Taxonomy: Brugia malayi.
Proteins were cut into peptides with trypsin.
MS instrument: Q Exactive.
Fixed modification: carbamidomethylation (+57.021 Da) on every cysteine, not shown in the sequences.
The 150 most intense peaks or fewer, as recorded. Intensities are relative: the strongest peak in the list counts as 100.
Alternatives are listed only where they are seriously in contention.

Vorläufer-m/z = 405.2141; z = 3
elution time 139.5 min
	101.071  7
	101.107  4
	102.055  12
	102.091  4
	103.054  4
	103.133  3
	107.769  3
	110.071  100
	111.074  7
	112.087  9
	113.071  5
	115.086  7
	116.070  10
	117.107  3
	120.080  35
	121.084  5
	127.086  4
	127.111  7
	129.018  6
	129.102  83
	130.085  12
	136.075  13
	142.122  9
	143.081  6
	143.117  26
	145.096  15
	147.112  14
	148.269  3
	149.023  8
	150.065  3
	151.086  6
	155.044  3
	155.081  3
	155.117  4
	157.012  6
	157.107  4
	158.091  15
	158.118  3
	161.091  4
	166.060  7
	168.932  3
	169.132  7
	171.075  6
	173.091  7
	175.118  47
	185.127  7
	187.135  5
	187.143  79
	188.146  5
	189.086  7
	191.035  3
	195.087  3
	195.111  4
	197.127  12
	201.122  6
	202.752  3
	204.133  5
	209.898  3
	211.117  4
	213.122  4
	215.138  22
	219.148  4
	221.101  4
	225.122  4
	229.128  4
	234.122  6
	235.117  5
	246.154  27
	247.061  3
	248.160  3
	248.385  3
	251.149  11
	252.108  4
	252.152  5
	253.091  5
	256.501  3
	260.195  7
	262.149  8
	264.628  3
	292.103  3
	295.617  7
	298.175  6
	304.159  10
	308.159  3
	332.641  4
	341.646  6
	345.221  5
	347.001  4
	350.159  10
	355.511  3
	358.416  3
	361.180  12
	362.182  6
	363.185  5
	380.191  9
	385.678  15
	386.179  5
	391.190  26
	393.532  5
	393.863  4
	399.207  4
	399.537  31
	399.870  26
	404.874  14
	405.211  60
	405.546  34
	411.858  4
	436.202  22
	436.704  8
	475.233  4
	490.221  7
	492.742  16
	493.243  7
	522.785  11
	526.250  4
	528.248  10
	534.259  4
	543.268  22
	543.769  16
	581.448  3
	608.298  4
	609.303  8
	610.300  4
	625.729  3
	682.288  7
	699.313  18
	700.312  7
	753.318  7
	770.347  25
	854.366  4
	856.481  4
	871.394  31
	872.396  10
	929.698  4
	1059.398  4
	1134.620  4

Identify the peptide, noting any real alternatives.
KTLTAGNHSER (0.99)

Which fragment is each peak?
101.107 -> a1, 102.055 -> E immonium, 110.071 -> H immonium, 111.074 -> H immonium isotope, 112.087 -> R-NH3 immonium, 157.107 -> y1-H2O, 158.091 -> y1-NH3, 175.118 -> y1, 213.122 -> b2-NH3, 264.628 -> y4++, 304.159 -> y2, 341.646 -> y6-NH3++, 350.159 -> y6++, 385.678 -> y7++, 386.179 -> y7++ isotope, 391.190 -> y3, 399.207 -> precursor-H2O+++, 399.537 -> precursor-NH3+++, 399.870 -> precursor-NH3+++ isotope, 405.211 -> precursor+++, 405.546 -> precursor+++ isotope, 436.202 -> y8++, 436.704 -> y8++ isotope, 492.742 -> y9++, 493.243 -> y9++ isotope, 528.248 -> y4, 534.259 -> y10-H2O++, 543.268 -> y10++, 543.769 -> y10++ isotope, 682.288 -> y6-NH3, 699.313 -> y6, 700.312 -> y6 isotope, 753.318 -> y7-NH3, 770.347 -> y7, 854.366 -> y8-NH3, 871.394 -> y8, 872.396 -> y8 isotope